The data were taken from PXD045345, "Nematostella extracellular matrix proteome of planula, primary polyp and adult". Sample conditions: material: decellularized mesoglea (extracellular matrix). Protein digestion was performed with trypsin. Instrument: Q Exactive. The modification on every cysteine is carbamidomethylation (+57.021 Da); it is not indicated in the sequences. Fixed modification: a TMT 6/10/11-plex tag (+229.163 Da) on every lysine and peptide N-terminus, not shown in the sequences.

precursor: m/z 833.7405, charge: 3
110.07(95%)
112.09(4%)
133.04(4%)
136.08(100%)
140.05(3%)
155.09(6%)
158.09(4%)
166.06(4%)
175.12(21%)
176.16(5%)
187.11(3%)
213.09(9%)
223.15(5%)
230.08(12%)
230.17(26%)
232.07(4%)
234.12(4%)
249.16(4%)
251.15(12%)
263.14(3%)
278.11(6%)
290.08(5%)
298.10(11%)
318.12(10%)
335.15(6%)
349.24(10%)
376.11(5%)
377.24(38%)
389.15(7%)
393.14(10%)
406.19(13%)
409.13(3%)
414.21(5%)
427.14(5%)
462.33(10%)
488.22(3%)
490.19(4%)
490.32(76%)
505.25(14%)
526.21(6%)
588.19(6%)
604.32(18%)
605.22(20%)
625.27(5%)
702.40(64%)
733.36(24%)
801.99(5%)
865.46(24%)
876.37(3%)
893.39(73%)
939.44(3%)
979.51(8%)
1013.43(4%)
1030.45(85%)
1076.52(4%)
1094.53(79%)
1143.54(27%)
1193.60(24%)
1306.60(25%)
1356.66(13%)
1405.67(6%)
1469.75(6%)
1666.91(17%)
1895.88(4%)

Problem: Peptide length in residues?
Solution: Length: 18 residues.

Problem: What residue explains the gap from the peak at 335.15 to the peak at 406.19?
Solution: It works out to 71.04, which fits alanine (A) (residue mass 71.04).

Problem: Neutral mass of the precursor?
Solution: First m/z − 1.00728, then × 3: 2498.200 Da.

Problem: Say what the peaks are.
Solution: 175.12 y1 +R; 335.15 y2 +C; 406.19 y3 +A; 505.25 y4 +V; 604.32 y5 +V; 733.36 y6 +E; 893.39 y7 +C; 1030.45 y8 +H; 1143.54 y9 +L; 1306.60 y10 +Y; 1405.67 y11 +V; 377.24 b1 +F; 490.32 b2 +L; 702.40 b4 +PD; 865.46 b5 +Y; 979.51 b6 +N; 1094.53 b7 +D; 1193.60 b8 +V; 1356.66 b9 +Y; 1469.75 b10 +L; 1895.88 b13 +HCE; 158.09 y1-NH3; 318.12 y2-NH3; 876.37 y7-NH3; 1013.43 y8-NH3; 1076.52 b7-H2O; 939.44 b13-H2O²⁺; 349.24 a1; 462.33 a2; 213.09 int. PD; 223.15 int. LH-CO; 230.08 int. ND; 232.07 int. AC; 251.15 int. LH; 263.14 int. VY; 278.11 int. YN; 290.08 int. CE; 298.10 int. HC; 389.15 int. CEV; 393.14 int. DYN; 409.13 int. HCE-H2O; 414.21 int. YLH; 427.14 int. HCE; 490.19 int. PDYN; 526.21 int. HCEV; 605.22 int. PDYND; 110.07 imm(H); 112.09 imm(R-NH3); 133.04 imm(C(cam)); 136.08 imm(Y); 230.17 whole tag

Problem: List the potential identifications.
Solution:
  FLPDYNDVYLHCEVVACR (prob. 99%)

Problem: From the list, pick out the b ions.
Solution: b1, b2, b4, b5, b6, b7, b8, b9, b10 and b13.

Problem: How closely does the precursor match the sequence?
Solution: Theoretical m/z 833.7381; mass error +2.9 ppm.

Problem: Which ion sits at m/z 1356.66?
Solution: Peak at m/z 1356.66, assigned b9: the first 9 residues (FLPDYNDVY), charge 1+.